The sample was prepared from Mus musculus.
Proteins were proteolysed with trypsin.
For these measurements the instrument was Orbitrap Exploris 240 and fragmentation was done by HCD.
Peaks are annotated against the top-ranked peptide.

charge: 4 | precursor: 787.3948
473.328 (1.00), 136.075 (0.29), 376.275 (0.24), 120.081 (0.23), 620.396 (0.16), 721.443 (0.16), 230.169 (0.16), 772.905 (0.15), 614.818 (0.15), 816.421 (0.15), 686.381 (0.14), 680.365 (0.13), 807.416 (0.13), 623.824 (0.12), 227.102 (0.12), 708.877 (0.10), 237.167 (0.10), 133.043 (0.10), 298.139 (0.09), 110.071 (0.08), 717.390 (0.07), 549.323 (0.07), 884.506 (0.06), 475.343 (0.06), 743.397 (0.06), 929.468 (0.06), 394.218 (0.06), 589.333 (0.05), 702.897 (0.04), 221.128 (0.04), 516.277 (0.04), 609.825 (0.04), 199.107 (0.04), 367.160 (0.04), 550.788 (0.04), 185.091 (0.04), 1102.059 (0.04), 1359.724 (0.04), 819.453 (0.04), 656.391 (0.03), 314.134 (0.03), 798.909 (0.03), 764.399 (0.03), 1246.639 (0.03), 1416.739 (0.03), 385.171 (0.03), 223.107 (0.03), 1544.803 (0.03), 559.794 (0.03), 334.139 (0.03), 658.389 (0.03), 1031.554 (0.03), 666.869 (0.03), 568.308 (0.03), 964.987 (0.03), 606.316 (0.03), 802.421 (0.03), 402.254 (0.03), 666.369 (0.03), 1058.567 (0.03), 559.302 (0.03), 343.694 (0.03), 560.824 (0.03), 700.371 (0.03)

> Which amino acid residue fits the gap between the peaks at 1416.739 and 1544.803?
It works out to 128.064, which fits glutamine (Q) (residue mass 128.059).

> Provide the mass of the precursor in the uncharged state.
3145.550 Da. Working: subtract the proton mass 1.00728 from the m/z, then multiply by 4.

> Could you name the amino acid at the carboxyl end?
The residue is lysine (K).

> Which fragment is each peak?
376.275 y1+
473.328 y2+
237.167 y2++
620.396 y3+
721.443 y4+
884.506 y5+
1058.567 y7+
402.254 b2+
549.323 b3+
686.381 b4+
343.694 b4++
394.218 b5++
1031.554 b7+
516.277 b7++
559.794 b8++
1246.639 b9+
623.824 b9++
1359.724 b10+
680.365 b10++
1416.739 b11+
708.877 b11++
1544.803 b12+
772.905 b12++
816.421 b13++
929.468 b15++
964.987 b16++
550.788 b8-H2O++
614.818 b9-H2O++
764.399 b12-NH3++
807.416 b13-H2O++
658.389 a4+
185.091 internal SP
199.107 internal TP
227.102 internal PE
298.139 internal PEA
314.134 internal SPE
385.171 internal SPEA
110.071 imm H
120.081 imm F
133.043 imm C(cam)
136.075 imm Y
230.169 cleaved tag

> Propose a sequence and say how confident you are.
[+229.1629]-ATFHTPFSQLGQSPEAC[+57.0215]SSYTFPK[+229.1629]
Assignment confidence: high